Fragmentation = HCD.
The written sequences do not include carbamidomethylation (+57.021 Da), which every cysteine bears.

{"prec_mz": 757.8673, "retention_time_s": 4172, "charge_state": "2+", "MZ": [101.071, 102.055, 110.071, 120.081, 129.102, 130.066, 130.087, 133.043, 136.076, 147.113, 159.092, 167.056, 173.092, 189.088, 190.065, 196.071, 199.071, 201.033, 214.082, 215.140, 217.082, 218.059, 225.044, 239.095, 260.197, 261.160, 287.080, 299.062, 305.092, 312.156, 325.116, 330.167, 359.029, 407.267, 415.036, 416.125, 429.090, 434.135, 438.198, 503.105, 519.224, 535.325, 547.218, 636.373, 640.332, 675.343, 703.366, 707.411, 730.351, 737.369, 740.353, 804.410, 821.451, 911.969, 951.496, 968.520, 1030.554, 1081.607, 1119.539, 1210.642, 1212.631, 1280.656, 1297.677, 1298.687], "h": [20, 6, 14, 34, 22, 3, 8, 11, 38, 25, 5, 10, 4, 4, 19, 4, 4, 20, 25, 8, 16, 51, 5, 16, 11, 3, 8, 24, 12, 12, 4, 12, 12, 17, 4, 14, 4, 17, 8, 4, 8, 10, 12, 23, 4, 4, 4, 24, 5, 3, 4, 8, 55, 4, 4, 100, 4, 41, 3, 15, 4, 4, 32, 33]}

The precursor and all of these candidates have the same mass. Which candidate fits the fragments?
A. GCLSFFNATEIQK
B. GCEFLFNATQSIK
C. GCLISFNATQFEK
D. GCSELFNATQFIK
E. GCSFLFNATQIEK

Option D. Tally of matched b and y ions: 3 for A, 4 for B, 3 for C, 15 for D and 5 for E.

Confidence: 0.99
Fragment ions:
mz,ion
147.113,y(1)
260.197,y(2)
407.267,y(3)
535.325,y(4)
636.373,y(5)
707.411,y(6)
821.451,y(7)
968.520,y(8)
1081.607,y(9)
1210.642,y(10)
1297.677,y(11)
218.059,b(2)
305.092,b(3)
434.135,b(4)
547.218,b(5)
129.102,y(1)-H2O
130.087,y(1)-NH3
951.496,y(8)-NH3
1280.656,y(11)-NH3
640.332,y(11)-H2O^2+
287.080,b(3)-H2O
416.125,b(4)-H2O
190.065,a(2)
519.224,a(5)
173.092,internal AT
189.088,internal SE-CO
199.071,internal SE-H2O
217.082,internal SE
261.160,internal LF
312.156,internal SEL-H2O
330.167,internal SEL
101.071,immonium Q
102.055,immonium E
120.081,immonium F
133.043,immonium C(cam)
1298.687,y(11) 13C